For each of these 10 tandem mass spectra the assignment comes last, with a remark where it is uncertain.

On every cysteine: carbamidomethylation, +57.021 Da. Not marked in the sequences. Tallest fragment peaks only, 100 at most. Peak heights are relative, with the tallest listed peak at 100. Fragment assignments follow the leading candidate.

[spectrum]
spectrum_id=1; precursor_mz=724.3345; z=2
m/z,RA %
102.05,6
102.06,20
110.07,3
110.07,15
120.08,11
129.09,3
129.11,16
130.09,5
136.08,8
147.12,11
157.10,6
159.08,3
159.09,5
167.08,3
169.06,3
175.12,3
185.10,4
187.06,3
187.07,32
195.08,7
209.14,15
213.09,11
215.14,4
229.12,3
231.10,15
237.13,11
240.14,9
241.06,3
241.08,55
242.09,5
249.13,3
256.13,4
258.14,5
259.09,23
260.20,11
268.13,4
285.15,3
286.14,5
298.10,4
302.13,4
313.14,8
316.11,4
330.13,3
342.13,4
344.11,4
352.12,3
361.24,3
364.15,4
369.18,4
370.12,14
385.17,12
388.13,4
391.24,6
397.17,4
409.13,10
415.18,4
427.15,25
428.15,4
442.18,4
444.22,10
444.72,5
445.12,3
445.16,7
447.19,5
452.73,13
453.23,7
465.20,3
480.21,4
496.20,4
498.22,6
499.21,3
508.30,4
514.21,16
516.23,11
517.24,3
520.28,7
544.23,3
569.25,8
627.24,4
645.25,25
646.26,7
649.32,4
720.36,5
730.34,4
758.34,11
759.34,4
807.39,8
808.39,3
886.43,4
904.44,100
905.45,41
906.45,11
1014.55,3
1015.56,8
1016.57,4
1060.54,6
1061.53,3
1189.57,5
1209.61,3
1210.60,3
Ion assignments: no assignments
Putative peptide: unidentified
Measured neutral mass: 1446.654 Da

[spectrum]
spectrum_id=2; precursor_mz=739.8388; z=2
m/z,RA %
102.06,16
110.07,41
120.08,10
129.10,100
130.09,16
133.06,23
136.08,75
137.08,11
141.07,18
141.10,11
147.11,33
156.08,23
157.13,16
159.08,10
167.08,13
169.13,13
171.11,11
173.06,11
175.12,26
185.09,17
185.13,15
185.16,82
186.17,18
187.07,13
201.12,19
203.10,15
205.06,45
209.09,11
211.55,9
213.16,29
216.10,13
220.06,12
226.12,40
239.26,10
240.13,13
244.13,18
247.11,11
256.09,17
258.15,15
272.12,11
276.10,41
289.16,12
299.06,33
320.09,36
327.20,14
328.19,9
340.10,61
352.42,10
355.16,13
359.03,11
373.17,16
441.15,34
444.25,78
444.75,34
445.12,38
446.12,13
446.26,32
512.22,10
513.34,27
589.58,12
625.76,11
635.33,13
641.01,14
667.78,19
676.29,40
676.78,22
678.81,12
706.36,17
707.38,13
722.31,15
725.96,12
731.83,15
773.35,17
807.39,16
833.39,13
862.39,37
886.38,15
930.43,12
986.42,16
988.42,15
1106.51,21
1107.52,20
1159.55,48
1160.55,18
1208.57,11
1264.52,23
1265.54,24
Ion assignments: no assignments
Putative peptide: no confident match
Measured neutral mass: 1477.663 Da

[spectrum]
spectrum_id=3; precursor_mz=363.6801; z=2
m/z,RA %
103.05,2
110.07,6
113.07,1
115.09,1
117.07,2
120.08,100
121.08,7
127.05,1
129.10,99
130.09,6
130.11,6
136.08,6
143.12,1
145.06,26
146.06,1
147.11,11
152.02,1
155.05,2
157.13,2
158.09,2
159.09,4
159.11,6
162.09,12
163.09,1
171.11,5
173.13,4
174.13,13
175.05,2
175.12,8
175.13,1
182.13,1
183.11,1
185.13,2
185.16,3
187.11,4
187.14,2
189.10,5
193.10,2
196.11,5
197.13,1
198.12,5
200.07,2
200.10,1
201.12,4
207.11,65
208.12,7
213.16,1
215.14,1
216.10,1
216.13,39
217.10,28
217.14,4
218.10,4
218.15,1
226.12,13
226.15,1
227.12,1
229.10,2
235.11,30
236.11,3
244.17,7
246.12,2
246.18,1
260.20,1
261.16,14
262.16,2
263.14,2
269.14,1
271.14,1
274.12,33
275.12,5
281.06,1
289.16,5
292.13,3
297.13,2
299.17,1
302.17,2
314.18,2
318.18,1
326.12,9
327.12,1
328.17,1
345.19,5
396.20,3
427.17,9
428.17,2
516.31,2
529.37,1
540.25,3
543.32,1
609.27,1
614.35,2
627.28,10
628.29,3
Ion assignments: no assignments
Putative peptide: unknown
Measured neutral mass: 725.346 Da

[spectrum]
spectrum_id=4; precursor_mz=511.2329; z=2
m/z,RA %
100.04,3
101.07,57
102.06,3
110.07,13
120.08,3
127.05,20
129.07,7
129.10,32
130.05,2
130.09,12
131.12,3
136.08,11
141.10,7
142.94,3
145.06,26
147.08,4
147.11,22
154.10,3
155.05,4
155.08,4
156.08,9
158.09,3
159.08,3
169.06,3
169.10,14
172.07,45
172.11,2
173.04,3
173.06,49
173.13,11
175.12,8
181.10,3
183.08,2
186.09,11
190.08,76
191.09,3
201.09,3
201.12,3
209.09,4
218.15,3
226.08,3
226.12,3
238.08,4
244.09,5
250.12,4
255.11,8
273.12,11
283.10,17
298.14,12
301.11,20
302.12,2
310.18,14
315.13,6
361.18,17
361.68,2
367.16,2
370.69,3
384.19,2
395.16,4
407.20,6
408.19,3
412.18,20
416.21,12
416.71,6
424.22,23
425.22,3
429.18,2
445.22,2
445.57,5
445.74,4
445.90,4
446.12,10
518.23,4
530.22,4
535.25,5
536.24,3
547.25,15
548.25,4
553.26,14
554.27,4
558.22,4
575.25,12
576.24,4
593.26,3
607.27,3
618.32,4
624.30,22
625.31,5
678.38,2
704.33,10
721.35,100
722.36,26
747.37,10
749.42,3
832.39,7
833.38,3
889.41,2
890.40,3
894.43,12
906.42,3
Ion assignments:
  721.35 y7-98
  173.06 a2
  129.10 y1-18
  624.30 y6-98
  147.11 y1
  298.14 b3
  704.33 b7-98 or y6-18
  315.13 y3
  395.16 b4
  890.40 y8
  218.15 y2
  183.08 b2-18
Putative peptide: EAPPET[Phospho]PAK selected as M+2 0.98
Theoretical neutral mass: 1018.4372 Da
Measured neutral mass: 1020.451 Da (M+2 peak)

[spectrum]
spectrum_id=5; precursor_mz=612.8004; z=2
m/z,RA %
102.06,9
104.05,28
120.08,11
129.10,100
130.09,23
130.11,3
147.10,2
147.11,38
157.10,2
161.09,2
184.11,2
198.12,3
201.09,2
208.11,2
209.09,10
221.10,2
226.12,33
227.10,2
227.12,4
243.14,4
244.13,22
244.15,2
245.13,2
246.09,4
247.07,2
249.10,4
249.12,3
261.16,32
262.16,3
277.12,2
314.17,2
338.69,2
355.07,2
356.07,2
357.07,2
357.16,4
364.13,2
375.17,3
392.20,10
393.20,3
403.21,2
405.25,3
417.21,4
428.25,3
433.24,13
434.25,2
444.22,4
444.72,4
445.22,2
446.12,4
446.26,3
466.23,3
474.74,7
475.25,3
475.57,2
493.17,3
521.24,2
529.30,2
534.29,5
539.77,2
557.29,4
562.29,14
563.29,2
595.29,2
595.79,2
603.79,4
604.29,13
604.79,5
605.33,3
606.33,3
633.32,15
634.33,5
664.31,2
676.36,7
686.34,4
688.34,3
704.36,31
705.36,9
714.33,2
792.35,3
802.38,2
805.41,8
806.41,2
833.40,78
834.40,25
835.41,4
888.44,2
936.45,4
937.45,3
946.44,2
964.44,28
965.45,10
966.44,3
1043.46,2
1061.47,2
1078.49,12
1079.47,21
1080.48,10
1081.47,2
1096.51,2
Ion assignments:
  129.10 y1-18
  147.11 y1
  261.16 y4^2
  704.36 b5
  1078.49 b8
  120.08 Imm-F
  102.06 a1
  686.34 b5-18
  356.07 b2-17
  277.12 y2-17
Putative peptide: Q[Deamidated]Y[Phospho]M[Oxidation]ALKVFK 0.90
Theoretical neutral mass: 1223.5661 Da
Measured neutral mass: 1223.586 Da

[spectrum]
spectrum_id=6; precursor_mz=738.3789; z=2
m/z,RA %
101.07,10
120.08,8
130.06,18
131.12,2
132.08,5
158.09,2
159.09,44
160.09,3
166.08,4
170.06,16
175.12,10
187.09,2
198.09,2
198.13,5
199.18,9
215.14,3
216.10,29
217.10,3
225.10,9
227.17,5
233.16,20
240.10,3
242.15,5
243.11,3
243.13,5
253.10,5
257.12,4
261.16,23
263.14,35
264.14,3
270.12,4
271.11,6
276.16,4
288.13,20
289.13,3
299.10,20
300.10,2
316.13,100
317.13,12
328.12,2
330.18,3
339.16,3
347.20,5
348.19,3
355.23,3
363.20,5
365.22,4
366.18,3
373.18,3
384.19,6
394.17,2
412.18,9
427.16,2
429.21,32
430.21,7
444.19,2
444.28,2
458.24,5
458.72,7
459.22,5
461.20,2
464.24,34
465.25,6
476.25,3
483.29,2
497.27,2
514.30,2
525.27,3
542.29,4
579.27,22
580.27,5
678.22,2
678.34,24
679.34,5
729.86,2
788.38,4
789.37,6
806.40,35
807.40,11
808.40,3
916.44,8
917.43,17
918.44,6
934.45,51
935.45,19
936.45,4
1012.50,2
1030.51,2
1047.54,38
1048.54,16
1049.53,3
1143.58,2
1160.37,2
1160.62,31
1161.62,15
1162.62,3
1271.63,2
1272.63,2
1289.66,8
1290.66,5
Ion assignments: no assignments
Putative peptide: unassigned
Measured neutral mass: 1474.743 Da

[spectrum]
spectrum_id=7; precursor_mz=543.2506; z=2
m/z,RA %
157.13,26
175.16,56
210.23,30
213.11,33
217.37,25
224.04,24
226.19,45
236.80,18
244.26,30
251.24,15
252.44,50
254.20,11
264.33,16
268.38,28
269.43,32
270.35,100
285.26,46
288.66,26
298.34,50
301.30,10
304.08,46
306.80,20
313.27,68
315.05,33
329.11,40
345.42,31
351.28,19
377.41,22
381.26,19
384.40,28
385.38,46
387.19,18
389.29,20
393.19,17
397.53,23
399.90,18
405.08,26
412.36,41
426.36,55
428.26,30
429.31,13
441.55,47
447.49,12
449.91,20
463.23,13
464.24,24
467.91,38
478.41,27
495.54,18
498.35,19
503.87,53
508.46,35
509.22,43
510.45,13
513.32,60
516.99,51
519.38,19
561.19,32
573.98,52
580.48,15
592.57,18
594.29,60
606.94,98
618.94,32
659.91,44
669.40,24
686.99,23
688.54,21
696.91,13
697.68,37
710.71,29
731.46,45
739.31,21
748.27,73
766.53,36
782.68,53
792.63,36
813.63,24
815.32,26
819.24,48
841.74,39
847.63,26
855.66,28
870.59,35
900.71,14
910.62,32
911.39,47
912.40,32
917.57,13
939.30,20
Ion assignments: no assignments
Putative peptide: unassigned
Measured neutral mass: 1084.487 Da

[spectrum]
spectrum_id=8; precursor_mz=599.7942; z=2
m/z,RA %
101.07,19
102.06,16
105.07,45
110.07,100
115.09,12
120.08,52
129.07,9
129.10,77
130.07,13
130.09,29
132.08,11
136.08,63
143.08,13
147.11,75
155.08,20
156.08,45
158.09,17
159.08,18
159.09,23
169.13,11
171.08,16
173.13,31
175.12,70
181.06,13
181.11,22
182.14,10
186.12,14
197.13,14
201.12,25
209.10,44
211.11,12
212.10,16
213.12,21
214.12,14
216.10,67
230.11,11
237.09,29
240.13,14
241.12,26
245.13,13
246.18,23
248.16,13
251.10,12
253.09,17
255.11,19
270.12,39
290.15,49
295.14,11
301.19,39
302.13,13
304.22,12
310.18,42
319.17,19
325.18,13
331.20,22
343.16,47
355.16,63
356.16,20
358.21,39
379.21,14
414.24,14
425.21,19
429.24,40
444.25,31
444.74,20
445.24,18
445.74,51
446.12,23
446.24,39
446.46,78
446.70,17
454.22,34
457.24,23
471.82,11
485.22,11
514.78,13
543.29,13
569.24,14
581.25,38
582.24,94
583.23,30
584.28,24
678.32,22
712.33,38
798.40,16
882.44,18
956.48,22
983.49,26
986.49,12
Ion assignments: no assignments
Putative peptide: unidentified
Measured neutral mass: 1197.574 Da

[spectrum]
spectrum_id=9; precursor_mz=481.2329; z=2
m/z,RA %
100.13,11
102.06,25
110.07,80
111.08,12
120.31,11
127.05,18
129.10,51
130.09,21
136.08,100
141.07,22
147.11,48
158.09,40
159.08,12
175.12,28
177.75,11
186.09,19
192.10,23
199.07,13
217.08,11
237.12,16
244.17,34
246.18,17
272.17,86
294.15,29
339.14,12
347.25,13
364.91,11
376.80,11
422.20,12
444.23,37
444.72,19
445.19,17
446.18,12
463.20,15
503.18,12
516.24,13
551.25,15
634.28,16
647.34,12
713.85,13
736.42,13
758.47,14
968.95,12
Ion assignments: no assignments
Putative peptide: unidentified
Measured neutral mass: 960.451 Da

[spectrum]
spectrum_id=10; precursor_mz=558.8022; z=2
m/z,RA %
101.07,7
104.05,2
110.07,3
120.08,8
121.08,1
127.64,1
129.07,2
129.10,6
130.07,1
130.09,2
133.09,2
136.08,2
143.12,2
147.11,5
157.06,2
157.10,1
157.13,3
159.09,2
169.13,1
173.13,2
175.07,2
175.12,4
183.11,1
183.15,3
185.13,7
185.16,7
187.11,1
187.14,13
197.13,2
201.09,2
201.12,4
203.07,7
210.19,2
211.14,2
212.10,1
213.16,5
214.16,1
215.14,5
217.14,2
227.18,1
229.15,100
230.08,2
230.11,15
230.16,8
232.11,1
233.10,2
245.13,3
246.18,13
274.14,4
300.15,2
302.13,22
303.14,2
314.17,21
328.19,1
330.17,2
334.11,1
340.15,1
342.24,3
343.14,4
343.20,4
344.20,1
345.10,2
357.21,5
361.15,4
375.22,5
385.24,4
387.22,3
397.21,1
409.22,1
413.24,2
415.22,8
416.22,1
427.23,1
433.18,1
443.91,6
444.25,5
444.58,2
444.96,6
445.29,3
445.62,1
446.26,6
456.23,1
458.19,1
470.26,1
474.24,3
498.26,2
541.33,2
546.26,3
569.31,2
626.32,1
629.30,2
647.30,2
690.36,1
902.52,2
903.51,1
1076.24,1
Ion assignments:
  229.15 y2-17
  246.18 y2
  129.10 y1-18
  446.26 y4
  147.11 y1
  375.22 y3
  357.21 y3-18
Putative peptide: Y[Phospho]RRIAEVK selected as M+2 0.98
Theoretical neutral mass: 1113.5696 Da
Measured neutral mass: 1115.590 Da (M+2 peak)

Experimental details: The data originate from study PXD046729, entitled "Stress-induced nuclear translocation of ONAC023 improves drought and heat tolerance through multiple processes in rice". The sample was sourced from Oryza sativa. MS instrument: LTQ Orbitrap Velos. Fragment masses are of low resolution, good to about 0.5 m/z.